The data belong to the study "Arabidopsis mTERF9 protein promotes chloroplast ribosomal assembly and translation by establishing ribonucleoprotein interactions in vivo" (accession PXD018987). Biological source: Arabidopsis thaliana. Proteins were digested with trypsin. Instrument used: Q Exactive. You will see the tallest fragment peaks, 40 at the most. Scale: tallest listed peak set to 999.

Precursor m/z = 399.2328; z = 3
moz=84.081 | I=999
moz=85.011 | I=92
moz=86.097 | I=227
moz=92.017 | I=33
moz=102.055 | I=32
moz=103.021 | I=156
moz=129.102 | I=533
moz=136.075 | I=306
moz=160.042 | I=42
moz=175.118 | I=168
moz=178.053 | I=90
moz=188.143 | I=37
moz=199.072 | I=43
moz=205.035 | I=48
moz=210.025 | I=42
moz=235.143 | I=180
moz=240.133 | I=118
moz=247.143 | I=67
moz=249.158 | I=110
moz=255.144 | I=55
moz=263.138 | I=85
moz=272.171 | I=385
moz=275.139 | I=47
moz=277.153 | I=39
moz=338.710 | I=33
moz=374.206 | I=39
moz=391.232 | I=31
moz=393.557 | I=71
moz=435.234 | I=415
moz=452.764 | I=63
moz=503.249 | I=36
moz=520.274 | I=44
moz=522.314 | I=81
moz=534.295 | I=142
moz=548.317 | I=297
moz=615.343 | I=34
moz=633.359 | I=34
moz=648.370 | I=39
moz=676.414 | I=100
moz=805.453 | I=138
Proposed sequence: KYVEKLYPR
How sure: high, 99%
Chemical formula: C57H90N14O14; Theoretical neutral mass: 1194.6761 Da; Explained intensity: 74%; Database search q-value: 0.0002
Matched peaks:
moz=84.081 | I=999 | assignment=immonium K-NH3
moz=85.011 | I=92 | assignment=unassigned
moz=86.097 | I=227 | assignment=immonium L/I
moz=92.017 | I=33 | assignment=unassigned
moz=102.055 | I=32 | assignment=immonium E
moz=103.021 | I=156 | assignment=unassigned
moz=129.102 | I=533 | assignment=unassigned
moz=136.075 | I=306 | assignment=immonium Y
moz=160.042 | I=42 | assignment=unassigned
moz=175.118 | I=168 | assignment=y1+
moz=178.053 | I=90 | assignment=unassigned
moz=188.143 | I=37 | assignment=unassigned
moz=199.072 | I=43 | assignment=unassigned
moz=205.035 | I=48 | assignment=unassigned
moz=210.025 | I=42 | assignment=unassigned
moz=235.143 | I=180 | assignment=internal YV-CO
moz=240.133 | I=118 | assignment=unassigned
moz=247.143 | I=67 | assignment=unassigned
moz=249.158 | I=110 | assignment=internal LY-CO
moz=255.144 | I=55 | assignment=y2-NH3+
moz=263.138 | I=85 | assignment=internal YV
moz=272.171 | I=385 | assignment=y2+
moz=275.139 | I=47 | assignment=b2-NH3+
moz=277.153 | I=39 | assignment=internal LY
moz=338.710 | I=33 | assignment=y5++
moz=374.206 | I=39 | assignment=b3-NH3+
moz=391.232 | I=31 | assignment=b3+
moz=393.557 | I=71 | assignment=precursor-NH3+++
moz=435.234 | I=415 | assignment=y3+
moz=452.764 | I=63 | assignment=y7++
moz=503.249 | I=36 | assignment=b4-NH3+
moz=520.274 | I=44 | assignment=b4+
moz=522.314 | I=81 | assignment=unassigned
moz=534.295 | I=142 | assignment=y8++
moz=548.317 | I=297 | assignment=y4+
moz=615.343 | I=34 | assignment=unassigned
moz=633.359 | I=34 | assignment=unassigned
moz=648.370 | I=39 | assignment=b5+
moz=676.414 | I=100 | assignment=y5+
moz=805.453 | I=138 | assignment=y6+